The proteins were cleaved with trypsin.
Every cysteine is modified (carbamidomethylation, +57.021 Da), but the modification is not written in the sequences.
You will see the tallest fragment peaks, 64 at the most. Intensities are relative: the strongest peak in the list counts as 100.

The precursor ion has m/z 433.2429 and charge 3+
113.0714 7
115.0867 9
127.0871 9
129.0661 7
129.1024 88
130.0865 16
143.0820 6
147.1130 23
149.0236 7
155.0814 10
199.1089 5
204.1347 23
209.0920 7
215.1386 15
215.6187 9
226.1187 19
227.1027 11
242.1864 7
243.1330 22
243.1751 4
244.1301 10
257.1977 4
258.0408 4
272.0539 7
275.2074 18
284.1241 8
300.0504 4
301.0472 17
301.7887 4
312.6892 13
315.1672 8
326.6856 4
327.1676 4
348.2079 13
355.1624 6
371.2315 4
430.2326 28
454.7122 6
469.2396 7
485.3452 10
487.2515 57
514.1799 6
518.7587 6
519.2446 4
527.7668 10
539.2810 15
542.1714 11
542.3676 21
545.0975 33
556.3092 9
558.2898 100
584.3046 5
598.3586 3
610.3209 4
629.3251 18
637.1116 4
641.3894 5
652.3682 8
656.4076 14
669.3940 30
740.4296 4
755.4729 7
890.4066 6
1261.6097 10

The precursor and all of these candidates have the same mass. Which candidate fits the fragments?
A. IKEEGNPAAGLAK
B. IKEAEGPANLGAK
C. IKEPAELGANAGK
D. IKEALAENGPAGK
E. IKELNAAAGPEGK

Final answer: E, IKELNAAAGPEGK. Number of matched b and y ions: 3 for A, 3 for B, 4 for C, 4 for D and 14 for E.

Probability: 99%
Assigned peaks:
115.0867: internal AA-CO
127.0871: internal GP-CO
129.0661: internal AG
129.1024: y(1)-H2O
130.0865: y(1)-NH3
143.0820: internal AA
147.1130: y(1)
155.0814: internal GP
199.1089: internal PE-CO
204.1347: y(2)
209.0920: internal PE-H2O
215.1386: internal EL-CO
215.6187: y(4)^2
226.1187: internal AGP
227.1027: internal PE
242.1864: b(2)
243.1330: internal EL
244.1301: y(5)^2
284.1241: internal GPE
315.1672: y(7)^2
326.6856: b(6)-NH3^2
355.1624: internal AGPE
371.2315: b(3)
430.2326: y(4)
469.2396: y(5)-H2O
487.2515: y(5)
539.2810: b(11)-NH3^2
558.2898: y(6)
584.3046: y(12)-NH3^2
598.3586: b(5)
629.3251: y(7)
652.3682: b(6)-NH3
669.3940: b(6)
740.4296: b(7)